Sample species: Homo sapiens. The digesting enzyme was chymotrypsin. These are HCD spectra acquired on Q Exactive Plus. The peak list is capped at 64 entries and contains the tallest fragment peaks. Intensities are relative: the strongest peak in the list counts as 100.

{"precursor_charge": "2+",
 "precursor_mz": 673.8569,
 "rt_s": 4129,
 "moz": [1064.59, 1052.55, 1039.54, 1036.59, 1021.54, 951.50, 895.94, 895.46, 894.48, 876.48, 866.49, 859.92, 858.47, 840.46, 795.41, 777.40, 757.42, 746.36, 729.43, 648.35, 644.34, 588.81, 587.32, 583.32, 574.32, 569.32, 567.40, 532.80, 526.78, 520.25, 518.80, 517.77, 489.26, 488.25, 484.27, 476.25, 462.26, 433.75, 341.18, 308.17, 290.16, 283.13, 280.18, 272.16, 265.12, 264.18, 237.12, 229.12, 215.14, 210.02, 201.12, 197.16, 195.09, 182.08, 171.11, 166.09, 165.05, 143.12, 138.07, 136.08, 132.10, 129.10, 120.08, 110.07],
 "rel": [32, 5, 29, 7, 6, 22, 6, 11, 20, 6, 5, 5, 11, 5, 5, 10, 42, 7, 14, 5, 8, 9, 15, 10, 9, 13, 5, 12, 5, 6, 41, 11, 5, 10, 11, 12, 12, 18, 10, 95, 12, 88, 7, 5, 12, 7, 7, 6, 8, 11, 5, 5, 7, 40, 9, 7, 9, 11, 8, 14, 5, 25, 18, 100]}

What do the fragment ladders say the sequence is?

Neutral mass 1345.699 Da (precursor m/z 673.8569, 2+).

Starting from water plus a proton (19.018), the y series reads from the C-terminus:
y1 182.08: +163.06 = Y
y2 283.13: +101.05 = T
y? 1039.54: +756.41 = residues not identified by this step
Subtract the last y ion from the whole peptide (MH+): 307.17 = residues not identified by this step

b ions: N-terminus first, starting mass one proton (1.007):
b2 171.11: +170.10 = a gap, perhaps A + V, or G + L/I
b3 308.17: +137.06 = H
b5 520.25: +212.08 = a gap, perhaps D + P
b6 648.35: +128.10 = K
b7 795.41: +147.06 = F
b8 894.48: +99.07 = V
b9 951.50: +57.02 = G
b10 1064.59: +113.09 = L/I
From the last b ion to the whole peptide (MH+, less water): 264.11 = a gap, perhaps T + Y

Together the steps give <gap 170.10>H<gap 212.08>KFVGLTY, with each open stretch written as its mass. L = Leu or Ile.

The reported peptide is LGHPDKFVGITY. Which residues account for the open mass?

170.10 = LG (calculated 170.106)
212.08 = PD (calculated 212.080)
Its calculated mass is 1345.703 Da, and the precursor gives 1345.699.

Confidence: confident, 99%
Peak identities:
immonium H	110.07
immonium F	120.08
immonium Y	136.08
a2	143.12
b2	171.11
y1	182.08
internal GH	195.09
internal IT	215.14
y2-H2O	265.12
internal GIT	272.16
a3	280.18
y2	283.13
b3-H2O	290.16
b3	308.17
internal PDK	341.18
b9(2+)	476.25
internal PDKF	488.25
b5	520.25
b10(2+)	532.80
b11-H2O(2+)	574.32
b11(2+)	583.32
internal PDKFV	587.32
y10(2+)	588.81
internal PDKFVG	644.34
b6	648.35
b7-H2O	777.40
b7	795.41
b8-H2O	876.48
b8	894.48
b9	951.50
y9-H2O	1021.54
a10	1036.59
y9	1039.54
b10	1064.59